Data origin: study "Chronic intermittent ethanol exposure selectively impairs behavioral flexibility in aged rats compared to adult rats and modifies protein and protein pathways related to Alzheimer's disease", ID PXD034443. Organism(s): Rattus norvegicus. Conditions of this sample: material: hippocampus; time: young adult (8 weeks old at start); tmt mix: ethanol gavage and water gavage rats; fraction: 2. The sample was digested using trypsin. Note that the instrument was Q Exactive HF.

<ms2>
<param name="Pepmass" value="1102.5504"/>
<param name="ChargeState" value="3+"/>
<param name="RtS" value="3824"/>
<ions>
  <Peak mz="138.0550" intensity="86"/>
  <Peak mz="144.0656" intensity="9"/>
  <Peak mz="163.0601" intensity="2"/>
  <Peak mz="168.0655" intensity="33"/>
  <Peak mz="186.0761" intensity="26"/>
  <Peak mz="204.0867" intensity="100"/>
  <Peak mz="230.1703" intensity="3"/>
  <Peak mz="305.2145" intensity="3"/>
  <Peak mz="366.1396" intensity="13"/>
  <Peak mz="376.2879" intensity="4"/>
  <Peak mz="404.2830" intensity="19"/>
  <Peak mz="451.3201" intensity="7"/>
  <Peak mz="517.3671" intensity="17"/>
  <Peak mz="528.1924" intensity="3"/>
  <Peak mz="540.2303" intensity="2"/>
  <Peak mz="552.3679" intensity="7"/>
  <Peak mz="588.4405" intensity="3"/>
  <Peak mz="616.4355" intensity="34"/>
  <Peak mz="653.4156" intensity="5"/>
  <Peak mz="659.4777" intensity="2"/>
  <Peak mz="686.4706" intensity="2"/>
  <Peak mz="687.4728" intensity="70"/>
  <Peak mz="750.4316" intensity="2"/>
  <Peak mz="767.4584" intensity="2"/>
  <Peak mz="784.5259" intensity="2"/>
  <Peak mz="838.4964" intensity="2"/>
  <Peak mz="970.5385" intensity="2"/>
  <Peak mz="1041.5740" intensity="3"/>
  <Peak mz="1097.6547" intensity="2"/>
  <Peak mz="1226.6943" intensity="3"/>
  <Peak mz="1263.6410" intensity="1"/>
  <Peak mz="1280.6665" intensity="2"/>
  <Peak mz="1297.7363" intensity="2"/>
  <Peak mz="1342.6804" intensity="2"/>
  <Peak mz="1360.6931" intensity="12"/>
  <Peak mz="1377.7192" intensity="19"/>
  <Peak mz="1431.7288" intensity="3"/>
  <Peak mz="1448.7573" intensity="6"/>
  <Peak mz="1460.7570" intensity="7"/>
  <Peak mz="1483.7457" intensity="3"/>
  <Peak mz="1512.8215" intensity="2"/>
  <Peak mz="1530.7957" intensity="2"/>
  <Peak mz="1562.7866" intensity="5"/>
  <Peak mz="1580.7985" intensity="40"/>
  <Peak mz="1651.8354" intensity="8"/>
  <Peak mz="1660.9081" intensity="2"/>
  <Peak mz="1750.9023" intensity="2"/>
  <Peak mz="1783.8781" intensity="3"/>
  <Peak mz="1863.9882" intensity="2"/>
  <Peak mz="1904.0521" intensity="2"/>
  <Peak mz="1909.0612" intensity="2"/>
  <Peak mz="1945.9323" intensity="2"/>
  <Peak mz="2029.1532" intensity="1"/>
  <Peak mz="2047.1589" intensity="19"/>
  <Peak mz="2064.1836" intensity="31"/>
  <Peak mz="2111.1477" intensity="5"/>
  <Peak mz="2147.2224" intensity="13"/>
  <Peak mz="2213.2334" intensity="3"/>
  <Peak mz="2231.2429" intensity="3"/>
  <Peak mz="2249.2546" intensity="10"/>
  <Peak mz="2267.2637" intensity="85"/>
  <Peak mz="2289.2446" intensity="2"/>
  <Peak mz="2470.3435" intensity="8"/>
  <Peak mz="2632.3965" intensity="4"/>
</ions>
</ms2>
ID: [+304.2071]-VLVAPPSEEANTTK[+304.2071] with an N-glycan of about 1241 Da, composition not settled
Confidence: good
Not ruled out: none
Neutral mass: 3304.629 Da
Fragment matches:
HexNAc: 204.0867
HexNAc fragment: 138.0550
Y1+: 2267.2637
b4+: 687.4728
b3+: 616.4355
HexNAc-2H2O: 168.0655
Y0+: 2064.1836
HexNAc-H2O: 186.0761
y10+: 1377.7192
b1+: 404.2830
b2+: 517.3671
HexHexNAc: 366.1396
y10-NH3+: 1360.6931
HexNAc fragment: 144.0656
Y2+: 2470.3435
y1+: 451.3201
y2+: 552.3679
y11+: 1448.7573
y3+: 653.4156
a1+: 376.2879
Y3+: 2632.3965
y11-NH3+: 1431.7288
Hex2HexNAc: 528.1924
a3+: 588.4405
b9+: 1226.6943
cleaved tag: 305.2145
y9+: 1280.6665
b10+: 1297.7363
y12-NH3+: 1530.7957
y4+: 767.4584
b5+: 784.5259
y13+: 1660.9081
internal PPSEE: 540.2303
b8+: 1097.6547
a4+: 659.4777
b12+: 1512.8215
y4-NH3+: 750.4316
y5+: 838.4964
y9-NH3+: 1263.6410